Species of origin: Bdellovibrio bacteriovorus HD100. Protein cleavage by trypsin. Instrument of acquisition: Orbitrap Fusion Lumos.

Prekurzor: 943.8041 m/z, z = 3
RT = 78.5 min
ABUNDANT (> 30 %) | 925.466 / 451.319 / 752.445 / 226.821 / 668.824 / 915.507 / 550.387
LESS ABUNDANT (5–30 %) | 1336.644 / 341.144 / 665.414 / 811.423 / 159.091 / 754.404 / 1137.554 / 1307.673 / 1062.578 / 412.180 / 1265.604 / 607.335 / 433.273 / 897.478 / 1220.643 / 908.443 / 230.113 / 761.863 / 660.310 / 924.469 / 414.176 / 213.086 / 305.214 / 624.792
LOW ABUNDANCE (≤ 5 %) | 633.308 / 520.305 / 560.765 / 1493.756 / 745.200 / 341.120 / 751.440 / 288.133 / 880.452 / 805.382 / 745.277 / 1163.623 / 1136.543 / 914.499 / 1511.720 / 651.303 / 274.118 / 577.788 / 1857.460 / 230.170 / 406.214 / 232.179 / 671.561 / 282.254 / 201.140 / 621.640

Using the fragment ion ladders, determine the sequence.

The neutral mass of the precursor (m/z 943.8041, 3+) is 2828.390 Da.

y series (read from the C-terminus; start 19.018, water plus a proton):
y1 451.319: +432.301 = K(+304.21)
y2 550.387: +99.068 = V
y3 665.414: +115.027 = D
y4 752.445: +87.031 = S
y5 915.507: +163.062 = Y
y6 1062.578: +147.071 = F
y7 1163.623: +101.045 = T
y8 1220.643: +57.020 = G
y9 1307.673: +87.030 = S
y10 1493.756: +186.083 = W
Interval from the last y ion to the full peptide (MH+): 1335.64 = an unresolved gap

From the N-terminus, the b series, with one proton (1.007) as its origin:
b1 433.273: +432.266 = Q with the terminal +304.21
b2 520.305: +87.032 = S
b3 607.335: +87.030 = S
b4 754.404: +147.069 = F
b5 811.423: +57.019 = G
b6 925.466: +114.043 = N
b8 1137.554: +212.088 = possibly D + P
b9 1265.604: +128.050 = Q
b10 1336.644: +71.040 = A

These singly charged ions give only part of the sequence: [TMTpro]-QSSFGN(212.088 Da)QAWSGTFYSDVK[TMTpro].

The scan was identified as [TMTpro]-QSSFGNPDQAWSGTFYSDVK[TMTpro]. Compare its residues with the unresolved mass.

- PD: calculated 212.080, observed 212.088
The whole peptide comes to 2828.390 Da, against 2828.390 measured.

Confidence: 0.99
Fragment annotation:
* 925.466 = b6
* 451.319 = y1
* 752.445 = y4
* 915.507 = y5
* 550.387 = y2
* 1336.644 = b10
* 341.144 = internal-PDQ
* 665.414 = y3
* 811.423 = b5
* 159.091 = W immonium
* 754.404 = b4
* 1137.554 = b8
* 1307.673 = y9
* 1062.578 = y6
* 412.180 = internal-PDQA
* 1265.604 = b9
* 607.335 = b3
* 433.273 = b1
* 897.478 = a6
* 1220.643 = y8
* 908.443 = b6-NH3
* 213.086 = internal-PD
* 305.214 = cleaved tag
* 520.305 = b2
* 1493.756 = y10
* 1163.623 = y7
* 274.118 = internal-WS